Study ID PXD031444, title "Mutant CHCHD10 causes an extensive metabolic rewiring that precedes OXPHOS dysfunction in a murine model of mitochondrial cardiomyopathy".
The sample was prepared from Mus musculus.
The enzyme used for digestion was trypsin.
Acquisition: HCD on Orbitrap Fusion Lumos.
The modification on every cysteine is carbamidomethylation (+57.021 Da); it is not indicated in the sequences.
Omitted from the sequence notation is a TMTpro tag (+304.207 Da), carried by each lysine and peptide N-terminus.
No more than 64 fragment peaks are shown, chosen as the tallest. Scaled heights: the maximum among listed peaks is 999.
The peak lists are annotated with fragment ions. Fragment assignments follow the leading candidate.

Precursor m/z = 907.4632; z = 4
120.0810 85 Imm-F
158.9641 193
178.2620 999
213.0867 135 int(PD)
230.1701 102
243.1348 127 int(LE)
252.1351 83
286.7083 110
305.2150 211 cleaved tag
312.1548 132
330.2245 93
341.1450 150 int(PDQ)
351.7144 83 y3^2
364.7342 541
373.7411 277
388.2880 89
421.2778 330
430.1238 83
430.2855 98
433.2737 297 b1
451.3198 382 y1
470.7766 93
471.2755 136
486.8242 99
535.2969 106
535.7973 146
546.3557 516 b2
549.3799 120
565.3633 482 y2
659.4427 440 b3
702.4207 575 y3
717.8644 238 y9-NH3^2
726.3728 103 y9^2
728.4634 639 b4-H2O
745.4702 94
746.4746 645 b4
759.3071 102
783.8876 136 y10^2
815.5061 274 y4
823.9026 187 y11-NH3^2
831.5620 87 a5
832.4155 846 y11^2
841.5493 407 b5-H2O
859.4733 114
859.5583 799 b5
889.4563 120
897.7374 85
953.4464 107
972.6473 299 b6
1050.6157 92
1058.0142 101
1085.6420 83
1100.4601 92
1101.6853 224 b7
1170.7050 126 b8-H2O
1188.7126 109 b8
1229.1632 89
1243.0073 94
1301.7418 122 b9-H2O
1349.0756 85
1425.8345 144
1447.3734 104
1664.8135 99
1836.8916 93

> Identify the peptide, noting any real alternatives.
QIISILESMSNDTNLPDQCNSFLHNK
Probability: 90%

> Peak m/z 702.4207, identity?
The identity of the m/z 702.4207 peak is y3: the last 3 residues (HNK), charge 1+.

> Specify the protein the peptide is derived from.
Mitogen-activated protein kinase kinase kinase 20 (Map3k20, Q9ESL4), residues 255 to 280.

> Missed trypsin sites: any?
None were missed.

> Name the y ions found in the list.
y1, y2, y3, y4, y9, y10 and y11.